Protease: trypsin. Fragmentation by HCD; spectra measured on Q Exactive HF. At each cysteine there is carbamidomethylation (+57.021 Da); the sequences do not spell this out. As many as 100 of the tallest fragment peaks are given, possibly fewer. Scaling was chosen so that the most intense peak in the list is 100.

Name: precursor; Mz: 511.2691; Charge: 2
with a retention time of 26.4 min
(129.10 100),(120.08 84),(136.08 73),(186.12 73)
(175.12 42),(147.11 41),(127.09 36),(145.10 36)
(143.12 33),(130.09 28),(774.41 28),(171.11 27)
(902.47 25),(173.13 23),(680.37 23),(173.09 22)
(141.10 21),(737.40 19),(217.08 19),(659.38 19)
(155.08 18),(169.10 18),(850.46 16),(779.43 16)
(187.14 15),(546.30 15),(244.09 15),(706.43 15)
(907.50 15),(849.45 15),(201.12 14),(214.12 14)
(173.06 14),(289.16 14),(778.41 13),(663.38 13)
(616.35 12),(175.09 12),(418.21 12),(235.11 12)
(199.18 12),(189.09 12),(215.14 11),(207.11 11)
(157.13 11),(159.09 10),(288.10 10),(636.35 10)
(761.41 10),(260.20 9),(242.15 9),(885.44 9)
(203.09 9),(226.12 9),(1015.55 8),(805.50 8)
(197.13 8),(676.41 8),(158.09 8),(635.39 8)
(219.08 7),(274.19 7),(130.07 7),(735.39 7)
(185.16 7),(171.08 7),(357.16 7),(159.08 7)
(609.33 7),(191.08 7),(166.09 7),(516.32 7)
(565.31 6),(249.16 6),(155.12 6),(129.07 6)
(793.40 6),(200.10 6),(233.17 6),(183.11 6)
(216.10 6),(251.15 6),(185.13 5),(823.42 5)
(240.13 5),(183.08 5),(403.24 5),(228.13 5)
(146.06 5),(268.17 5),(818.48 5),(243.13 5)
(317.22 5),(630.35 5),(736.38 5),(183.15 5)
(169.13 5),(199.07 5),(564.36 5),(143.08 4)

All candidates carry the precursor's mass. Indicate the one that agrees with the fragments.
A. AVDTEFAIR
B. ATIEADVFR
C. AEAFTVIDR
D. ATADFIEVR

D
Count the b and y ions that match: 2 for A, 3 for B, 2 for C and 7 for D.

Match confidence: 0.99
Assignments:
  120.08 imm(F)
  145.10 a2
  155.08 b2-H2O
  158.09 y1-NH3
  173.09 b2
  175.12 y1
  226.12 b3-H2O
  274.19 y2
  516.32 y4
  663.38 y5
  778.41 y6
  849.45 y7